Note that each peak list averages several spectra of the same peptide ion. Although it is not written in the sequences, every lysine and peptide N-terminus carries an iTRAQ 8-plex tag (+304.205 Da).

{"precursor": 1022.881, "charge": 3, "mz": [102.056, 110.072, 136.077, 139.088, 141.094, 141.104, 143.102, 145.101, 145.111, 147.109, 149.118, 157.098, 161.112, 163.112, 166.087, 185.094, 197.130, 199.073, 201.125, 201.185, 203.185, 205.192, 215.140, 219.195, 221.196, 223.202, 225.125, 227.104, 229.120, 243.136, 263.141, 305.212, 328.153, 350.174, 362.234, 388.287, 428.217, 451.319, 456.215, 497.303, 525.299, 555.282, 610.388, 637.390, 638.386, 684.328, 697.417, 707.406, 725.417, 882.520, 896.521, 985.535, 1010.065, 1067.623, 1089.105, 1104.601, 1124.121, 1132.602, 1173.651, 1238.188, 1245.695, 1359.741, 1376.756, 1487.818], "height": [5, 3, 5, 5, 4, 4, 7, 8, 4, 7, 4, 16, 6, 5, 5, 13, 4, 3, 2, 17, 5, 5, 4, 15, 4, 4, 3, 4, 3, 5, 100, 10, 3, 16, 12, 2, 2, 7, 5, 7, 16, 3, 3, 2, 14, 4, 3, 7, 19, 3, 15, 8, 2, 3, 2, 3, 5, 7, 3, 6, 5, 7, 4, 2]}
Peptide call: GYLSPYFINKPETGAVELESPF [99%]
Modified residues: only the fixed ones
Chemical formula: C130[13C]14H216N30[15N]2O41
Order not shown by the fragments: P5-Y6, P11-A15, L18-E19
Peak annotations: y2 (263.14) | b4 (725.42) | int(SP-28) (157.10) | b2 (525.30) | y3 (350.17) | b10^2 (896.52) | b3 (638.39) | int(SP) (185.09) | b1 (362.23) | whole tag (305.21) | b6 (985.54) | b4-18 (707.41) | a2 (497.30) | b7 (1132.60) | b9 (1359.74) | b17^2 (1238.19) | b8 (1245.70) | y1 (166.09) | b15^2 (1124.12) | int(PETGA) (456.22) | int(EL) (243.14) | Y immonium (136.08) | E immonium (102.06) | int(PE) (227.10) | int(EL-28) (215.14) | a3 (610.39) | int(PYFINK) (1067.62) | int(PETGAV) (555.28) | int(VE) (229.12) | b16^2 (1173.65) | int(EL-18) (225.13) | int(PET) (328.15) | a4 (697.42) | a7 (1104.60) | int(LS) (201.13)

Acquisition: Sample species: Escherichia coli. Fragmentation = HCD.